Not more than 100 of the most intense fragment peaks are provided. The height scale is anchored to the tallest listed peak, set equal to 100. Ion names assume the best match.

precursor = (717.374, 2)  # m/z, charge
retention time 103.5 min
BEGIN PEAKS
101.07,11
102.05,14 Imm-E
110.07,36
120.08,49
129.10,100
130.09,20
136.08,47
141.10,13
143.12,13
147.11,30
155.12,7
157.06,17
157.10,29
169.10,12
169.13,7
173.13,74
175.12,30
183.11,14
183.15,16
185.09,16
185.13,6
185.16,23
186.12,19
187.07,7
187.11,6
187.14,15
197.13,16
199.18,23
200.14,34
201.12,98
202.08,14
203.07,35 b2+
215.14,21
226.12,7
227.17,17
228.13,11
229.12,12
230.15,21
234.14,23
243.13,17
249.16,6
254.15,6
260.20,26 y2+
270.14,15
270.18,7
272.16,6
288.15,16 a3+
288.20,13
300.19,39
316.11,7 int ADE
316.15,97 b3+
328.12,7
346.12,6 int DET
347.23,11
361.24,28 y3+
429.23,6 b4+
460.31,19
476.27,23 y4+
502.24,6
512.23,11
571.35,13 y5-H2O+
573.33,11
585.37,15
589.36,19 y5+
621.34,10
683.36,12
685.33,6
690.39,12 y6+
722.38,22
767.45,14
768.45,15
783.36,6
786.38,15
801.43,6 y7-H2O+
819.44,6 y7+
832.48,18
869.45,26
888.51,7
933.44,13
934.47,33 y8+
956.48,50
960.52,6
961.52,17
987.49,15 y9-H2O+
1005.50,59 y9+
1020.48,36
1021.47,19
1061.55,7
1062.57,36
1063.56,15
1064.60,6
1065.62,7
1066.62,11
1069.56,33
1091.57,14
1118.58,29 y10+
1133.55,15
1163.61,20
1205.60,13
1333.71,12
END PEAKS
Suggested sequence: SDLLADETLDTKL
Match confidence: 99%
PTMs: none | Elemental formula: C61H104N14O25 | Calculated mass: 1432.7297 Da | From protein: 3'(2'),5'-bisphosphate nucleotidase 1 (MEDL_40143, A0A8S3TD23) | Protein's organism: Mytilus edulis
Apparently also in the isolation window: VGLTTEELELLSK, 2+, precursor 716.40. Ions: y1+ 147.11, b2+ 157.10, y2+ 234.14, b3+ 270.18, y3+ 347.23, y4+ 460.31, y8+ 960.52

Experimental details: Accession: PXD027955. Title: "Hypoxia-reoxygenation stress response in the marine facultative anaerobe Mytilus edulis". Taxonomy: Mytilus edulis. Experimental condition: material: digestive gland mitochondria; extract: phosphoprotein enrichment; treatment: hypoxia-reoxygenation (10 min anoxia, 15 min reoxygenation). Cleavage enzyme: trypsin. The mass spectrometer was Q Exactive.